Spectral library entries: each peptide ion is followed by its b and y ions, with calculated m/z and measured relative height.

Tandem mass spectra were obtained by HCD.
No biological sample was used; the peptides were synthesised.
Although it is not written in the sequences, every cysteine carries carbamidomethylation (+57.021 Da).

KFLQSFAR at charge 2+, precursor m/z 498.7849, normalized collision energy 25
175.1190 9 y1
246.1561 2 y2
276.1707 18 b2
361.2032 2 y6²⁺
389.2547 9 b3
393.2245 5 y3
434.7374 5 y7²⁺
480.2565 25 y4
517.3133 2 b4
608.3151 40 y5
721.3992 90 y6
751.4138 1 b6
822.4509 4 b7
868.4676 100 y7

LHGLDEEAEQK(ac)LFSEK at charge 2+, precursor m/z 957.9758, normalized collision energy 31
147.1128 13 y1
251.1503 100 b2
276.1554 4 y2
308.1717 38 b3
363.1874 26 y3
421.2558 9 b4
510.2558 28 y4
536.2827 10 b5
623.3399 17 y5
646.8095 11 b11²⁺
665.3253 9 b6
703.3515 3 b12²⁺
793.4454 13 y6
794.3679 8 b7
865.4050 4 b8
901.4338 49 y15²⁺
921.5040 13 y7
994.4476 9 b9
1050.5466 14 y8
1121.5837 15 y9
1122.5062 8 b10
1250.6263 10 y10
1292.6117 17 b11
1379.6689 11 y11
1405.6958 8 b12
1494.6958 16 y12
1607.7799 4 y13
1664.8014 41 y14

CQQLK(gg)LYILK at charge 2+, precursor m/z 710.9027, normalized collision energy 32
147.1128 73 y1
260.1969 94 y2
289.0965 100 b2
373.2809 46 y3
417.1551 70 b3
530.2391 27 b4
536.3442 71 y4
649.4283 58 y5
772.3770 14 b5
885.4611 14 b6
891.5662 83 y6
1004.6503 74 y7
1048.5244 15 b7
1132.7089 73 y8
1161.6085 19 b8

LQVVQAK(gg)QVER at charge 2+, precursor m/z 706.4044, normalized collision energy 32
175.1190 12 y1
242.1499 100 b2
304.1616 9 y2
341.2183 44 b3
403.2299 6 y3
440.2867 6 b4
486.7647 2 y7²⁺
531.2885 12 y4
536.2989 6 y8²⁺
568.3453 2 b5
585.8331 4 y9²⁺
639.3824 3 b6
649.8624 3 y10²⁺
773.4265 26 y5
844.4636 49 y6
972.5221 84 y7
1071.5906 88 y8
1170.6589 77 y9

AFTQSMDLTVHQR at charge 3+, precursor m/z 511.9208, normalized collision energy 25
175.1190 5 y1
219.1128 23 b2
220.6219 2 y3²⁺
270.1561 2 y4²⁺
303.1775 4 y2
320.1605 5 b3
320.6799 3 y5²⁺
377.2219 7 y6²⁺
434.7354 5 y7²⁺
440.2365 15 y3
448.2191 6 b4
500.2556 19 y8²⁺
539.3049 8 y4
543.7717 58 y9²⁺
607.8010 25 y10²⁺
640.3525 12 y5
658.3248 100 y11²⁺
731.8590 5 y12²⁺
753.4366 2 y6
868.4636 9 y7
999.5040 3 y8
1086.5360 14 y9

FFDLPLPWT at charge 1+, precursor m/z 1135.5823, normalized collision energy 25
295.1441 3 b2
306.1448 2 y2
403.1976 100 y3
410.1711 30 b3
516.2817 3 y4
523.2551 21 b4
613.3344 64 y5
620.3079 34 b5
726.4185 6 y6
733.3920 51 b6
830.4447 4 b7
841.4454 1 y7
988.5139 4 y8
1016.5240 12 b8

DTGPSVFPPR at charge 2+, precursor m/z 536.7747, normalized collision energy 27
175.1190 4 y1
217.0819 11 b2
272.1717 6 y2
369.2245 72 y3
371.1561 2 b4
400.2267 61 y7²⁺
428.7374 27 y8²⁺
458.1881 2 b5
479.2613 3 y9²⁺
516.2929 100 y4
557.2566 9 b6
615.3613 21 y5
702.3933 21 y6
704.3250 7 b7
799.4461 23 y7
856.4676 34 y8

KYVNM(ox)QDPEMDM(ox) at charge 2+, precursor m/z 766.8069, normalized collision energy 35
166.0532 100 y1
281.0802 100 y2
292.1656 5 b2
391.2340 18 b3
412.1207 23 y3
505.2769 3 b4
638.2160 27 y5
652.3123 5 b5
780.3709 7 b6
895.3978 50 b7
1121.4932 14 b9

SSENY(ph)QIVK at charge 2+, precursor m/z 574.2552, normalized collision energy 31
147.1128 64 y1
175.0713 36 b2
246.1812 43 y2
304.1139 3 b3
359.2653 18 y3
418.1569 3 b4
422.7019 5 y6²⁺
487.2231 7 y7²⁺
487.3239 15 y4
530.7392 13 y8²⁺
661.1865 7 b5
730.3535 42 y5
789.2451 5 b6
844.3964 100 y6
902.3292 3 b7
973.4390 23 y7
1060.4711 4 y8

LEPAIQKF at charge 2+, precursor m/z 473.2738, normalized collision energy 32
166.0863 23 y1
243.1339 50 b2
294.1812 32 y2
352.2105 100 y6²⁺
422.2398 17 y3
535.3239 23 y4
606.3610 35 y5
703.4138 72 y6
832.4564 1 y7

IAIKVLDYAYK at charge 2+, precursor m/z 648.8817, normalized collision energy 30
147.1128 28 y1
185.1284 52 b2
298.2125 13 b3
310.1761 33 y2
381.2133 10 y3
426.3075 7 b4
500.2791 44 y8²⁺
525.3759 23 b5
544.2766 50 y4
556.8212 44 y9²⁺
592.3397 40 y10²⁺
638.4600 7 b6
659.3035 18 y5
753.4869 21 b7
772.3876 55 y6
871.4560 100 y7
916.5502 7 b8
987.5873 19 b9
999.5510 66 y8
1112.6350 23 y9
1150.6506 7 b10
1183.6721 5 y10

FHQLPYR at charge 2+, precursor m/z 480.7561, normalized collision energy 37
175.1190 33 y1
285.1346 100 b2
338.1823 4 y2
407.2219 32 y6²⁺
413.1932 20 b3
435.2350 46 y3
526.2772 1 b4
548.3191 51 y4
676.3777 89 y5
813.4366 5 y6

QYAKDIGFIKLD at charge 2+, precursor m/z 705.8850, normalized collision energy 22
375.2238 43 y3
582.8242 29 b10²⁺
639.3663 100 b11²⁺
805.4818 29 y7
1036.5463 43 b9
1119.6409 14 y10